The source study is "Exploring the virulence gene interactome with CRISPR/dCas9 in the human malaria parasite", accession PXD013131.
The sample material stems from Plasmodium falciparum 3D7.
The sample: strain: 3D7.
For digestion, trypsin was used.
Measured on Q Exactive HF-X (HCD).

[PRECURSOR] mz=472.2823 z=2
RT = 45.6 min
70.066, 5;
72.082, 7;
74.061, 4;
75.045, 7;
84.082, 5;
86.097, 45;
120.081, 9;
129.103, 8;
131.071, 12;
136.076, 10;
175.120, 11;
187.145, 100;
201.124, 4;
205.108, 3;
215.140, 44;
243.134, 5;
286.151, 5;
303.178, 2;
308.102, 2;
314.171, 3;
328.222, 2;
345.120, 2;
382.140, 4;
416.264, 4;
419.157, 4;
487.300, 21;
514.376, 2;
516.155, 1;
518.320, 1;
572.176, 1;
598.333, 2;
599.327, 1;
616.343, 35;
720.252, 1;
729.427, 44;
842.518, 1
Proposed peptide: TLIEAIQR
Est. probability: 99%
Formula: C41H74N12O13
Calculated mass: 942.5498 Da
Precursor mass error: +0.2 ppm
Matched intensity: 79%
Backbone bonds with an ion: 7 of 7
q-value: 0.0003
Protein: 60S ribosomal protein L19 (PF3D7_0614500, C6KSY6)
Position in protein: 136-143
Taxon: Plasmodium falciparum
Observed mass: 942.550 Da
Fragment ions: a1 at 74.061, imm L/I at 86.097, y1 at 175.120, a2 at 187.145, b2 at 215.140, int(IE) at 243.134, y2-NH3 at 286.151, y2 at 303.178, int(IEA) at 314.171, b3 at 328.222, y3 at 416.264, y4 at 487.300, y5-H2O at 598.333, y5 at 616.343, y6 at 729.427, y7 at 842.518